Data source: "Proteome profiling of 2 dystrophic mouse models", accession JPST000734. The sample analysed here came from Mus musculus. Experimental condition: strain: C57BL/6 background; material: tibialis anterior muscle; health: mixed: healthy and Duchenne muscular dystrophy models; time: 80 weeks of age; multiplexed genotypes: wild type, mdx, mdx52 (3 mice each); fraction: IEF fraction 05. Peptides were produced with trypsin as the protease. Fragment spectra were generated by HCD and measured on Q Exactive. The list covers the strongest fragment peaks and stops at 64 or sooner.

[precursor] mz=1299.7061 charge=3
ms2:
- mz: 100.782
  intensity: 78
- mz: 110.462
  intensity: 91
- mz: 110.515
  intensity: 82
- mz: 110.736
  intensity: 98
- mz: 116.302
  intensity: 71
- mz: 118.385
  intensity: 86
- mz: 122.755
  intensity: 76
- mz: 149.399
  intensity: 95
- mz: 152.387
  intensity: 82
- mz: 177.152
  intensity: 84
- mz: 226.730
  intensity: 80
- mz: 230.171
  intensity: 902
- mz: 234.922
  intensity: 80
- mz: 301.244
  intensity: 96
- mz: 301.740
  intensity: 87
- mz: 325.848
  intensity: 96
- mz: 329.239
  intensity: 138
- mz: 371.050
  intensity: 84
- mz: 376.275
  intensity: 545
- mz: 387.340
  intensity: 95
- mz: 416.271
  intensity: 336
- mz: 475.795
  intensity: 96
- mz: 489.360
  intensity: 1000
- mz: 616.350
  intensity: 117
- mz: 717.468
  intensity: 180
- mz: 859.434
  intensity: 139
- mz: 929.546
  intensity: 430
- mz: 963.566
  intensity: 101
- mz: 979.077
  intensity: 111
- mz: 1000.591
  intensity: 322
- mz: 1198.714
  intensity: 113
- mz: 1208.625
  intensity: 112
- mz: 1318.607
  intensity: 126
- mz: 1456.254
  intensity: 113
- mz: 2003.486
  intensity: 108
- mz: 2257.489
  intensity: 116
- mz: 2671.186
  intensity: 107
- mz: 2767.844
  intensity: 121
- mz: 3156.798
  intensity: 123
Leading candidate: [TMT6plex]-VSAENENGEGTPSEIVVVAK[TMT6plex]DDVVAPDLDLK[TMT6plex] (confidence 90%)
Modifications: a TMT 6/10/11-plex tag on the N-terminus, a TMT 6/10/11-plex tag on K20 and a TMT 6/10/11-plex tag on K31 | Precursor error: +2.3 ppm | Matched intensity: 62% | Protein: Titin (Ttn, A2ASS6) | Residues: 21744-21774 | Species: Mus musculus | Order taken from the database: A3-E4, N5-E6, N7-D22, P26-D27, L28-D29
Explained peaks: 376.28 = y1 +K[TMT6plex], 489.36 = y2 +L, 717.47 = y4 +LD, 929.55 = y6 +PD, 1000.59 = y7 +A, 1198.71 = y9 +VV, 329.24 = b1 +[TMT6plex]-V, 416.27 = b2 +S, 616.35 = b4 +AE, 859.43 = b6 +NE, 301.24 = a1, 230.17 = tag ion